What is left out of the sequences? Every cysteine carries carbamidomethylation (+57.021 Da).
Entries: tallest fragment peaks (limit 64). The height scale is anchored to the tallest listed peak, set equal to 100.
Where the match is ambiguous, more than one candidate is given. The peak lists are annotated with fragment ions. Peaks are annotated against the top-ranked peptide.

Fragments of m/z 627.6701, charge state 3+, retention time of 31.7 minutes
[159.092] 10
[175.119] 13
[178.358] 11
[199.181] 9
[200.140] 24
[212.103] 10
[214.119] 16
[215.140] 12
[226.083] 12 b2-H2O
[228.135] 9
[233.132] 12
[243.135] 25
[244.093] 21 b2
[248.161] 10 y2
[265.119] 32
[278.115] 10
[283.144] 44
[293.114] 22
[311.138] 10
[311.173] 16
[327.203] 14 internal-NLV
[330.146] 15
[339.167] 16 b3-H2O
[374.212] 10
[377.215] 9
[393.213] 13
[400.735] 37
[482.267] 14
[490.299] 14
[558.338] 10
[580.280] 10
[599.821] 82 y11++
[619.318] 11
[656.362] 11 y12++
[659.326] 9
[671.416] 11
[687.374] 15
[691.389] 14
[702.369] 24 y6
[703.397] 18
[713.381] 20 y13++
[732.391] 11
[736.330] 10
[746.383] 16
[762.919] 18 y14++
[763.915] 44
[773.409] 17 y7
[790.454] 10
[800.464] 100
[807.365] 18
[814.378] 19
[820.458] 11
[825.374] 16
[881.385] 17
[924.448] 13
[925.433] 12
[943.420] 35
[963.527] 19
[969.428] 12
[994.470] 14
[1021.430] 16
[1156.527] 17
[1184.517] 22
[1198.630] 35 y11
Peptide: ENLVNIPAEKAPEEVTK
Confidence: 0.99
Chemical formula: C82H137N21O29 | Precursor error: -0.3 ppm | Bonds covered: 8 of 16 | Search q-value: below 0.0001 | Species: Arabidopsis thaliana | Residues the ladder does not order: E1-N2, P7-K10, P12-V15, T16-K17

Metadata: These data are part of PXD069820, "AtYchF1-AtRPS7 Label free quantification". Species sampled: Arabidopsis thaliana. Experimental condition: material: whole seedlings; time: 11 days old. The proteins had been digested by trypsin. Instrument: Orbitrap Fusion Lumos; fragmentation: HCD.